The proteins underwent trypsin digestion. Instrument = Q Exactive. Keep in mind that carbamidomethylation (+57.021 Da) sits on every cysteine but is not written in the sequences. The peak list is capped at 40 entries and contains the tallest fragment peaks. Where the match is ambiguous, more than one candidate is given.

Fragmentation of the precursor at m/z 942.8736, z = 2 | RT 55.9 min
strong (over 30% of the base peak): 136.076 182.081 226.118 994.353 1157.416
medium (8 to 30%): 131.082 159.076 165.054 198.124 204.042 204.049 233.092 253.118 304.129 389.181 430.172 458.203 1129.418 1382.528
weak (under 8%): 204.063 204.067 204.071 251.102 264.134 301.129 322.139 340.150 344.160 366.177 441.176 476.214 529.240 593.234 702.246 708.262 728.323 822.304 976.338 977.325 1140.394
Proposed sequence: YEHYDNGDYPQYSAY
Probability correct: 0.99
Modifications: none; Elemental formula: C86H105N19O30; Calculated mass: 1883.7275 Da; Cleavages seen: 10 of 14; Observed mass: 1883.733 Da; Cleavage: one end was not made by the enzyme; Stretches of unproven order: Y1-H3, G7-D8, P10-Q11
Assigned peaks: 182.081 y1 | 253.118 y2 | 340.150 y3 | 728.323 y6 | 430.172 b3 | 593.234 b4 | 708.262 b5 | 822.304 b6 | 994.353 b8 | 1157.416 b9 | 1382.528 b11 | 322.139 y3-H2O | 976.338 b8-H2O | 977.325 b8-NH3 | 1140.394 b9-NH3 | 1129.418 a9 | 131.082 internal SA-CO | 159.076 internal SA | 198.124 internal PQ-CO | 226.118 internal PQ | 233.092 internal YS-H2O | 251.102 internal YS | 301.129 internal HY | 389.181 internal YPQ | 476.214 internal PQYS | 136.076 imm. Y